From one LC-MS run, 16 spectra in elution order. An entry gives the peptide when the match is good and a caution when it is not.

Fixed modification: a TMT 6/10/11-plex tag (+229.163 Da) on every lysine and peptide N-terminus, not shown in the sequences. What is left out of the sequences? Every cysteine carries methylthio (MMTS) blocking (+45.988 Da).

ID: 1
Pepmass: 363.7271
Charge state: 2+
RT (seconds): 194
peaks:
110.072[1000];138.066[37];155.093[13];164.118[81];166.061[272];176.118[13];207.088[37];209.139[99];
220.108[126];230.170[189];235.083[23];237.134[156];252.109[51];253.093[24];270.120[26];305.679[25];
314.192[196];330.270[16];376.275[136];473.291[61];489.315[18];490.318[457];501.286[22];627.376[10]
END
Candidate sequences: no peptide assigned
Neutral mass: 725.440 Da

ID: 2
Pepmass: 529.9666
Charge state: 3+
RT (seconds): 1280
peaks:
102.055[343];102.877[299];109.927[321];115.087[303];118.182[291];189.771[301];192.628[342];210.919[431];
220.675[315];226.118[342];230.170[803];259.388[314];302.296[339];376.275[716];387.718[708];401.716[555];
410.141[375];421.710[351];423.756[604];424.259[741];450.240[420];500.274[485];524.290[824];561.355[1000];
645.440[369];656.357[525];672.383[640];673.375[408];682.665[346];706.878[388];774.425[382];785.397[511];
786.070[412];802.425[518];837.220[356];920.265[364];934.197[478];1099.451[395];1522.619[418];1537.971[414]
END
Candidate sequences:
  RGTEEPQGQK (probable)
PTMs: only the fixed ones | Precursor error: -0.2 ppm | Neutral mass: 1586.878 Da
Interpreted peaks: 561.36 [y3]; 524.29 [prec-NH3+++]; 230.17 [cleaved tag]; 376.28 [y1]; 672.38 [y4-NH3]; 401.72 [b5++]; 656.36 [b4-NH3]; 802.43 [b5]; 785.40 [b5-NH3]; 450.24 [b6++]; 774.43 [a5]; 102.06 [imm E]

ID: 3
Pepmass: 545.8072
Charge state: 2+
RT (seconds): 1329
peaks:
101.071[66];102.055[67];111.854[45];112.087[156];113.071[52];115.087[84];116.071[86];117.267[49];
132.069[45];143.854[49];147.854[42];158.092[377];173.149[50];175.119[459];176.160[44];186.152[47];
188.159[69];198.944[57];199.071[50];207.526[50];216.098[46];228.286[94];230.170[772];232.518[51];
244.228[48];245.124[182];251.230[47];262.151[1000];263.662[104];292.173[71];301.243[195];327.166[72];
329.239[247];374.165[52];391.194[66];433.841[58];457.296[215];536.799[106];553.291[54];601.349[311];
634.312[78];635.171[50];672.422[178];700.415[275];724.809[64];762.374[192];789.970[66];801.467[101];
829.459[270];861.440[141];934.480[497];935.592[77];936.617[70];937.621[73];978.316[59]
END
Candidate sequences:
  VQSGVESR (probable)
PTMs: only the fixed ones | Precursor error: +1.6 ppm | Neutral mass: 1089.600 Da
Interpreted peaks: 262.15 [y2]; 230.17 [cleaved tag]; 175.12 [y1]; 158.09 [y1-NH3]; 601.35 [b4]; 700.42 [b5]; 829.46 [b6]; 329.24 [b1]; 457.30 [b2]; 301.24 [a1]; 762.37 [y7]; 245.12 [y2-NH3]; 672.42 [a5]; 112.09 [imm R-NH3]; 536.80 [prec-H2O++]; 801.47 [a6]; 634.31 [y6]; 102.06 [imm E]; 101.07 [imm Q]; 391.19 [y3]; 374.17 [y3-NH3]; 216.10 [internal-QS]

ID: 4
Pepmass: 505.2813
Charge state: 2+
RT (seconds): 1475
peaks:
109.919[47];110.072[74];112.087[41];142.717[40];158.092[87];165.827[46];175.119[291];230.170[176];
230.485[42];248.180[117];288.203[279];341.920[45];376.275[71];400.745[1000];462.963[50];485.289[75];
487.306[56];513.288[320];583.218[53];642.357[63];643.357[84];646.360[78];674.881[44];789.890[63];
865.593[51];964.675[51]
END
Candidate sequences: unknown
Neutral mass: 1008.548 Da

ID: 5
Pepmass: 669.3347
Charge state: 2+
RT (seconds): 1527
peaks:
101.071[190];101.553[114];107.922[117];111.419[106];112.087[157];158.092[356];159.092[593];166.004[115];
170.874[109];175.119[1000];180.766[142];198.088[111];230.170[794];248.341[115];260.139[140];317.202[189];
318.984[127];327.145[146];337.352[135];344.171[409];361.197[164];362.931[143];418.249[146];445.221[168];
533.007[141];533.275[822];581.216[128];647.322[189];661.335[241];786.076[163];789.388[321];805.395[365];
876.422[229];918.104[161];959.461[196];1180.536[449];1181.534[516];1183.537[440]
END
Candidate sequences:
  STDQQSTWR (confident)
PTMs: only the fixed ones | Precursor error: -1.9 ppm | Neutral mass: 1336.655 Da
Interpreted peaks: 175.12 [y1]; 533.28 [b3]; 230.17 [cleaved tag]; 159.09 [imm W]; 344.17 [y2-NH3]; 805.40 [y6]; 158.09 [y1-NH3]; 789.39 [b5]; 661.34 [b4]; 876.42 [b6]; 959.46 [b7-H2O]; 101.07 [imm Q]; 317.20 [b1]; 445.22 [y3-NH3]; 361.20 [y2]; 112.09 [imm R-NH3]; 418.25 [b2]

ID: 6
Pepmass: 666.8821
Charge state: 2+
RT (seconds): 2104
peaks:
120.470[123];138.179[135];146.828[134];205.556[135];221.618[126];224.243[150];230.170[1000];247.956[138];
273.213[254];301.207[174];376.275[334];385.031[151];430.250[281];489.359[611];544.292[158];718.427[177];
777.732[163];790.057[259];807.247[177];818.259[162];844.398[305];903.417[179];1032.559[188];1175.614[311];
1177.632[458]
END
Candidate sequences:
  AENAGGDLK (probable)
PTMs: only the fixed ones | Precursor error: +3.4 ppm | Neutral mass: 1331.750 Da
Interpreted peaks: 230.17 [cleaved tag]; 489.36 [y2]; 376.28 [y1]; 844.40 [b7]; 430.25 [b2]; 273.21 [a1]; 1032.56 [y8]; 718.43 [y5]; 301.21 [b1]; 544.29 [b3]

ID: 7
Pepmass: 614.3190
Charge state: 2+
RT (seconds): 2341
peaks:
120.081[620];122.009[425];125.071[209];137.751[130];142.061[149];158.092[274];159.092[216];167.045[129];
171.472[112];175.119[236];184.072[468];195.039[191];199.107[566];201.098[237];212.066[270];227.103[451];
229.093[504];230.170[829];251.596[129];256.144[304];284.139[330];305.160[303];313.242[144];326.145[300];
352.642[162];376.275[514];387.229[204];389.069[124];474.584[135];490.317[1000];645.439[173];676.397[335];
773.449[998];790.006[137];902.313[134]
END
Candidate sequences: unidentified
Neutral mass: 1226.623 Da

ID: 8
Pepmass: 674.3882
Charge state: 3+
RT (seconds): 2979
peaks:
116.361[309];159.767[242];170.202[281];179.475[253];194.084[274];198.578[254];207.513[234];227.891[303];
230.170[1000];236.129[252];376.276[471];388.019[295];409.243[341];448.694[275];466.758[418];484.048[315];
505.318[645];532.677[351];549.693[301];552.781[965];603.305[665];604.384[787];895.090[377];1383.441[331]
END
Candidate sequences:
  KDDDGDTIVVEK (probable)
PTMs: only the fixed ones | Precursor error: +6.5 ppm | Neutral mass: 2020.143 Da
Interpreted peaks: 230.17 [cleaved tag]; 552.78 [b6++]; 604.38 [y3]; 603.31 [b7++]; 505.32 [y2]; 376.28 [y1]; 466.76 [b4++]; 409.24 [b3++]

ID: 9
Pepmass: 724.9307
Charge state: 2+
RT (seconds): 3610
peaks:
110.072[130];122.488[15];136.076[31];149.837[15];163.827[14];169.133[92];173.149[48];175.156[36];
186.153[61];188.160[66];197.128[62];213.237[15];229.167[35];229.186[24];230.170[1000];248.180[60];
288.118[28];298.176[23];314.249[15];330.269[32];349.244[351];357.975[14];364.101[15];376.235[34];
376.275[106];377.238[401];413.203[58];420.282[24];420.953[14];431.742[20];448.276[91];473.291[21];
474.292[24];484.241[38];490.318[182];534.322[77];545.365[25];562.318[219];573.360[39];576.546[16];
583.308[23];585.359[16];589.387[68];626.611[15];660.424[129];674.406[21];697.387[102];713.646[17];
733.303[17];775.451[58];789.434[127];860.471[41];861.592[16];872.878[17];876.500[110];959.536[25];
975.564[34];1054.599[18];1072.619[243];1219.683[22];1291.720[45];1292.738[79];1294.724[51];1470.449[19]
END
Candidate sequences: no peptide assigned
Neutral mass: 1447.847 Da

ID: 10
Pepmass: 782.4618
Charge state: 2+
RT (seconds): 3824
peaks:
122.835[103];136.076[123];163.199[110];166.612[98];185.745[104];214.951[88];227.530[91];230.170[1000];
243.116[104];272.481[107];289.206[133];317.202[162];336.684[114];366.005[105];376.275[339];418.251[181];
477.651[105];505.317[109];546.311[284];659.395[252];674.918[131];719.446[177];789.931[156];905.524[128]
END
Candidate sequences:
  STQIWTIEK (probable)
PTMs: only the fixed ones | Precursor error: +1.1 ppm | Neutral mass: 1562.909 Da
Interpreted peaks: 230.17 [cleaved tag]; 376.28 [y1]; 546.31 [b3]; 659.40 [b4]; 418.25 [b2]; 719.45 [y4]; 317.20 [b1]; 289.21 [a1]; 905.52 [y5]; 505.32 [y2]

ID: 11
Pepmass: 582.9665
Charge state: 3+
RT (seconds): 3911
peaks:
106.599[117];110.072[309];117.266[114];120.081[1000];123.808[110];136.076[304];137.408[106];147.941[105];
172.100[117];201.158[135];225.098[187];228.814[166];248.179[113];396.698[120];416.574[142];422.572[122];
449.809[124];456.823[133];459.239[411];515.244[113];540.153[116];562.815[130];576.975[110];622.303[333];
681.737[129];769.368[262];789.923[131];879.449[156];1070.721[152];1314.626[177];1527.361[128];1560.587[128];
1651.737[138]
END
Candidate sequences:
  GGDYFVFYSHGLR (possible)
Neutral mass: 1745.878 Da
Interpreted peaks: 120.08 [imm F]; 459.24 [b3]; 622.30 [b4]; 110.07 [imm H]; 136.08 [imm Y]; 769.37 [b5]; 225.10 [internal-SH]; 879.45 [y7]

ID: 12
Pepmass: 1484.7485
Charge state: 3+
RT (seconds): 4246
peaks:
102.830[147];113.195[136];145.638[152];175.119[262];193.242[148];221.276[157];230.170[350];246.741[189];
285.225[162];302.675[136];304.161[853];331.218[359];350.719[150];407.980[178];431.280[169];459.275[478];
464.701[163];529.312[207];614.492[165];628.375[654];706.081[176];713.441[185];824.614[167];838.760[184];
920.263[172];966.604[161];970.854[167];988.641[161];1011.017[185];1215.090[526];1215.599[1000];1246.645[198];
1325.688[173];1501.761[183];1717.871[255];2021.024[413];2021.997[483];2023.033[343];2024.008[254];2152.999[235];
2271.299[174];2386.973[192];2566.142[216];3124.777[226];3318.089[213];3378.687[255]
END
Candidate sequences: no reliable match
Neutral mass: 4451.224 Da

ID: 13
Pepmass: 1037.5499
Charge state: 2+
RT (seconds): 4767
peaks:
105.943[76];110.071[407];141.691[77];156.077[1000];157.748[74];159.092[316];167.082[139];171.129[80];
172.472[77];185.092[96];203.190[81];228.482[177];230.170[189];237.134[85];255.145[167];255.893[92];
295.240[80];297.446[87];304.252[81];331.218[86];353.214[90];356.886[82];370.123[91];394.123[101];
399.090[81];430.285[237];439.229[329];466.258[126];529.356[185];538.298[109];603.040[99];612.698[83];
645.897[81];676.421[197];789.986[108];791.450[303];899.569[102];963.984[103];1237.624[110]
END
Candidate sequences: unassigned
Neutral mass: 2073.085 Da

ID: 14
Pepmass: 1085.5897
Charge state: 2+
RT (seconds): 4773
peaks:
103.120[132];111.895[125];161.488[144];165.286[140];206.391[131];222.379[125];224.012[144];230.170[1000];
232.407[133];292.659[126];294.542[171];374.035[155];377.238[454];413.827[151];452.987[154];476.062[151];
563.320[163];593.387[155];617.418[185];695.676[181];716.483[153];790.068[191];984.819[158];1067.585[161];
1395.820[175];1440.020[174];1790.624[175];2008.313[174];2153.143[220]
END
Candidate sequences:
  FWQTYPSAEDVLQK (likely)
Neutral mass: 2169.165 Da
Interpreted peaks: 230.17 [cleaved tag]; 377.24 [b1]; 617.42 [y3]; 563.32 [b2]; 716.48 [y4]

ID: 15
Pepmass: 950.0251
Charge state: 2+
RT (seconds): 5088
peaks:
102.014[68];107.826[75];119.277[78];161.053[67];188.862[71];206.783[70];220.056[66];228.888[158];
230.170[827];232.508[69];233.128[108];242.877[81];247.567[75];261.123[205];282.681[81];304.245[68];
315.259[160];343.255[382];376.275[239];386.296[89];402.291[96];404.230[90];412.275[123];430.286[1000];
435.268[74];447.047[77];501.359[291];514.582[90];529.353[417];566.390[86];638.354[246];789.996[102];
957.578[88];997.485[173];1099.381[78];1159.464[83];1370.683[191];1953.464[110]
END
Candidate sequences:
  LSVPYITEECLK (likely)
Neutral mass: 1898.036 Da
Interpreted peaks: 430.29 [b2]; 230.17 [cleaved tag]; 529.35 [b3]; 343.26 [b1]; 501.36 [a3]; 638.35 [y3]; 376.28 [y1]; 261.12 [internal-PY]; 1370.68 [y9]; 997.49 [y6]; 315.26 [a1]; 412.28 [b2-H2O]; 233.13 [internal-PY-CO]; 402.29 [a2]

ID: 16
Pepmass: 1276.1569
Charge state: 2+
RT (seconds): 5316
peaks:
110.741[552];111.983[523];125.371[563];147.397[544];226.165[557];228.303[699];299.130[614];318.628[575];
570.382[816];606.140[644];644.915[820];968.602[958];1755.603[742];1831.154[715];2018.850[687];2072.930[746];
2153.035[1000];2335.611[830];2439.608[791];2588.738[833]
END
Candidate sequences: unidentified
Neutral mass: 2550.299 Da

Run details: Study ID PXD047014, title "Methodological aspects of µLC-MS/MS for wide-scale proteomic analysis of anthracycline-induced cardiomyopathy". In terms of species, the sample is from Oryctolagus cuniculus. The study tests whether microflow LC-MS/MS can replace nanoflow LC-MS/MS for deep TMT-based proteomics, applied to rabbit left ventricular myocardium from severe daunorubicin-induced cardiomyopathy. Three daunorubicin-treated and three saline control rabbits were TMT-labelled, pooled, and analysed after 1D or 2D (high-pH fractionation) separation. The sample: strain: New Zealand White; material: left ventricular myocardium; tmt channels: daunorubicin-treated and saline control, 3 animals each. Digestion of the proteins employed trypsin. Precursors were fragmented using HCD; instrument: Q Exactive.